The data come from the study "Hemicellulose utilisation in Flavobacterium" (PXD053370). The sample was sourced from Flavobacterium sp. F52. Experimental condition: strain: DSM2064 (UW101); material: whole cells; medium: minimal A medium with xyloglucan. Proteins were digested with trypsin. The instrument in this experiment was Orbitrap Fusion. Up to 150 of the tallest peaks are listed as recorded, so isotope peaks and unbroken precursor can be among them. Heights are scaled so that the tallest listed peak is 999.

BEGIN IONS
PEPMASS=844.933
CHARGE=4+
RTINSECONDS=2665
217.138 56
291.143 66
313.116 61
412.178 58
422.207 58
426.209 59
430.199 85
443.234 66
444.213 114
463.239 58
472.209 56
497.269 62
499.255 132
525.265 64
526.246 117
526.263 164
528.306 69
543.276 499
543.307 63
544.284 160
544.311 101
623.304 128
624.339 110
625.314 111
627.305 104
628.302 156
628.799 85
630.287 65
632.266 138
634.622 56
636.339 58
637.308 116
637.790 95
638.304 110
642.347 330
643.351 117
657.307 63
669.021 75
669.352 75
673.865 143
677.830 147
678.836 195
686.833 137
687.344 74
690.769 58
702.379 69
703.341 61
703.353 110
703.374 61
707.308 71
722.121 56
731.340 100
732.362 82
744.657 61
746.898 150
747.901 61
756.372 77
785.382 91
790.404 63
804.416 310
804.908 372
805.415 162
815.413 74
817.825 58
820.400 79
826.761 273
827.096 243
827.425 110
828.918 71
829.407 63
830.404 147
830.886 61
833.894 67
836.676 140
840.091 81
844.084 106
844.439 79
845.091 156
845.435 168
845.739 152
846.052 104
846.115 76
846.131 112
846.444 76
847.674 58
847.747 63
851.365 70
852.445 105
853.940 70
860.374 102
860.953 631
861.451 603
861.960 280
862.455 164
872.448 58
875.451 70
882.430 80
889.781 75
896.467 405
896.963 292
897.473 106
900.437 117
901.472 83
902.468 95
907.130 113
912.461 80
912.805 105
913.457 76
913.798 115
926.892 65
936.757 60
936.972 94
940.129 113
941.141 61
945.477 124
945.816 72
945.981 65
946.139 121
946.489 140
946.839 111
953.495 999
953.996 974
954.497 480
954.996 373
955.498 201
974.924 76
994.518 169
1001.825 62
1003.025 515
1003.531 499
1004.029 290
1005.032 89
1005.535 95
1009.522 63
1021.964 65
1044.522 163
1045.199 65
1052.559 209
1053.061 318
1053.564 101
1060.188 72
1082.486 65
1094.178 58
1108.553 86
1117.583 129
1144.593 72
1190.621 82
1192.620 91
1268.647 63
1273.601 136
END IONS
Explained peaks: b4 = 444.213 | b5-H2O = 525.265 | b5-NH3 = 526.246 | b5 = 543.276 | y9-H2O++ = 543.307 | b5 iso1 = 544.284 | b6-H2O = 624.339 | b6-NH3 = 625.314 | b6 = 642.347 | b6 iso1 = 643.351 | y17+++ = 669.021 | y17+++ iso1 = 669.352 | y12++ = 746.898 | y13++ = 804.416 | y14-NH3++ = 852.445 | y14++ = 860.953 | y14++ iso1 = 861.451 | y14++ iso2 = 861.960 | y14++ iso3 = 862.455 | a9 = 872.448 | b9-H2O = 882.430 | y15++ = 896.467 | y15++ iso1 = 896.963 | y15++ iso2 = 897.473 | b9 = 900.437 | y24+++ = 912.461 | y25+++ = 945.477 | y25+++ iso1 = 945.816 | y16++ = 953.495 | y16++ iso1 = 953.996 | y16++ iso2 = 954.497 | y16++ iso3 = 954.996 | y17-NH3++ = 994.518 | y17++ = 1003.025 | y17++ iso1 = 1003.531 | y17++ iso2 = 1004.029 | y18++ = 1052.559 | y18++ iso1 = 1053.061 | y18++ iso2 = 1053.564 | y19-NH3++ = 1108.553 | y20++ = 1190.621 | b12 = 1273.601
Top candidate: LNTDVVNSGPFEVVNALDFNQIEHLVEVHK
Probability: 90%
Alternatives: none found
Calculated mass: 3375.7099 Da
Matched intensity: 51%
Cleavages seen: 12 of 29
Precursor neutral mass: 3375.703 Da